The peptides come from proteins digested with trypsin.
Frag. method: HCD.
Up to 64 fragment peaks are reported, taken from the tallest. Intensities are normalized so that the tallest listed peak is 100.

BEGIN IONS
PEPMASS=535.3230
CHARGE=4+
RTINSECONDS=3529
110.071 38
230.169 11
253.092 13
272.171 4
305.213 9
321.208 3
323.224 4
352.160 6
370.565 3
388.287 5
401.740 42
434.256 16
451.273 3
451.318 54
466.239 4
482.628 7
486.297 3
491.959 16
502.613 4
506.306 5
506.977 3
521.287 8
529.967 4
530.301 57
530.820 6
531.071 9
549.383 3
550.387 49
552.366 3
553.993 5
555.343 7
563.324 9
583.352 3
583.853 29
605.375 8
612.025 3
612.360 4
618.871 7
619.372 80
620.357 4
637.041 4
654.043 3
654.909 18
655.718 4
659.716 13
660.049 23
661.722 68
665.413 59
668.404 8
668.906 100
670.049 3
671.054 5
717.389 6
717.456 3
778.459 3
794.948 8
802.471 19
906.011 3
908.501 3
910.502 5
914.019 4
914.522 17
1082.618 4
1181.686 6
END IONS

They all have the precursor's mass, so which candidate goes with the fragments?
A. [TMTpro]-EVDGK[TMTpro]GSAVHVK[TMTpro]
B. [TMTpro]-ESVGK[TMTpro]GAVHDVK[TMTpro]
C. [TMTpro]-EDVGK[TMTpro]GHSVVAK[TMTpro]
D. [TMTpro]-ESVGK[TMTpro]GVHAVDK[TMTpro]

[TMTpro]-ESVGK[TMTpro]GAVHDVK[TMTpro], choice B. Matched b and y ion counts: 7 for A, 18 for B, 4 for C and 10 for D.

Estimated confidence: near certain, 99%
Peak annotations: 451.318 = y1, 550.387 = y2, 665.413 = y3, 802.471 = y4, 401.740 = y4^2+, 451.273 = y5^2+, 506.977 = y9^3+, 434.256 = b1, 521.287 = b2, 620.357 = b3, 555.343 = b5^2+, 583.853 = b6^2+, 619.372 = b7^2+, 668.906 = b8^2+, 491.959 = b9^3+, 794.948 = b10^2+, 530.301 = b10^3+, 563.324 = b11^3+, 530.820 = prec-H2O^4+, 531.071 = prec-NH3^4+, 253.092 = internal HD, 352.160 = internal VHD, 110.071 = immonium H, 305.213 = cleaved tag